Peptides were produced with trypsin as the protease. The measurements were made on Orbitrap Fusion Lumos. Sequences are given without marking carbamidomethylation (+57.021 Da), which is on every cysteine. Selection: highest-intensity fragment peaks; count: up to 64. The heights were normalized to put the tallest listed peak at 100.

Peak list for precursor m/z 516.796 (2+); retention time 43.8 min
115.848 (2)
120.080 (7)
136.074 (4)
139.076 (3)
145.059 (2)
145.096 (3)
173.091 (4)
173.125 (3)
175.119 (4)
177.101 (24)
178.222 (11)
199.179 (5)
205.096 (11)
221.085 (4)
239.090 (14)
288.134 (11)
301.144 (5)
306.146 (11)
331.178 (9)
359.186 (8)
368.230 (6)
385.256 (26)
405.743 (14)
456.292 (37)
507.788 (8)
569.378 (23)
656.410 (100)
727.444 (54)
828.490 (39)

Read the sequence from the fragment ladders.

The neutral mass of the precursor (m/z 516.796, 2+) is 1031.577 Da.

In the y series, reading runs from the C-terminus and begins at water plus a proton (19.018):
y1 175.119: +156.101 = R
y3 385.256: +210.137 = maybe L/I + P; order not shown
y4 456.292: +71.036 = A
y5 569.378: +113.086 = L/I
y6 656.410: +87.032 = S
y7 727.444: +71.034 = A
y8 828.490: +101.046 = T
Gap from the last y ion to MH+: 204.09 = maybe F + G; order not shown

Reading the b ions from the N-terminus, with a proton (1.007) as the start:
b2 205.096: +204.089 = maybe F + G; order not shown
b3 306.146: +101.050 = T

Combined: (204.089 Da)TASLA(210.137 Da)R. These steps give only the mass of each gap. Each L may be isoleucine.

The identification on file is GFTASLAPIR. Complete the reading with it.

204.089 Da is GF, whose residues add up to 204.090.
210.137 Da is PI, whose residues add up to 210.137.
Peptide mass: 1031.576 Da (calculated).

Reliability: almost certain
Fragment annotation: 656.410 y6, 727.444 y7, 828.490 y8, 456.292 y4, 385.256 y3, 177.101 a2, 569.378 y5, 405.743 y8-H2O^2, 306.146 b3, 288.134 b3-H2O, 205.096 b2, 507.788 p-H2O^2, 120.080 immonium F, 368.230 y3-NH3, 173.091 internal TA, 175.119 y1, 145.096 internal TA-CO